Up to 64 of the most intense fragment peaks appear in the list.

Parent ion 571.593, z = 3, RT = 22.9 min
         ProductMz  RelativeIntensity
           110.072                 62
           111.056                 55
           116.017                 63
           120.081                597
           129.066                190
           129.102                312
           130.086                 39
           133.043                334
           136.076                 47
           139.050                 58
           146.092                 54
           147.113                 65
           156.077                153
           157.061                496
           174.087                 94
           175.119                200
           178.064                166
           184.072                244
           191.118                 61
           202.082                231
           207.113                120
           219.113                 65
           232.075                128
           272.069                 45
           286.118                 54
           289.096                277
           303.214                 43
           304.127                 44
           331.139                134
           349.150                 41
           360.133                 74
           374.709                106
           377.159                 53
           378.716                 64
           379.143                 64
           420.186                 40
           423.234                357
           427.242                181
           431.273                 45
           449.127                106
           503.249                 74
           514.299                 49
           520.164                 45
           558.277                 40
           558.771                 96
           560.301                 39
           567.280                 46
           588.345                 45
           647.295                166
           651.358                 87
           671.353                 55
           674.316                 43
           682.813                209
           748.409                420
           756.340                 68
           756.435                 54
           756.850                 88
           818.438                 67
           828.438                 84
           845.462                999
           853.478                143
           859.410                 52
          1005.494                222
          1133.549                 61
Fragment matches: 175.119 is y_1+ | 303.214 is y_2+ | 431.273 is y_3+ | 651.358 is y_5+ | 748.409 is y_6+ | 374.709 is y_6++ | 845.462 is y_7+ | 423.234 is y_7++ | 1005.494 is y_8+ | 503.249 is y_8++ | 1133.549 is y_9+ | 567.280 is y_9++ | 647.295 is y_10++ | 682.813 is y_11++ | 756.340 is y_12++ | 202.082 is b_2+ | 349.150 is b_3+ | 420.186 is b_4+ | 828.438 is y_7-NH3+ | 558.771 is y_9-NH3++ | 184.072 is b_2-H2O+ | 331.139 is b_3-H2O+ | 174.087 is a_2+ | 191.118 is int(FA-CO) | 219.113 is int(FA) | 232.075 is int(AC(cam)) | 289.096 is int(C(cam)Q) | 360.133 is int(AC(cam)Q) | 379.143 is int(FAC(cam)) | 449.127 is int(C(cam)QC(cam)) | 520.164 is int(AC(cam)QC(cam)) | 671.353 is int(PPGYQK) | 120.081 is immonium F | 133.043 is immonium C(cam) | 136.076 is immonium Y
Best candidate: (cam)-GSFAC(cam)QC(cam)PPGYQKR, probability 70%
Precursor neutral mass: 1711.757 Da

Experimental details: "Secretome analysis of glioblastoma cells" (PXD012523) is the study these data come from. Sample origin: Homo sapiens. Recorded for this sample: strain: LN308 glioblastoma cell line; material: conditioned medium (secretome); medium: serum-free DMEM; extract: ethanol-precipitated proteins, tryptic digest. Protein digestion was performed with trypsin. Which instrument and fragmentation? Q Exactive and HCD.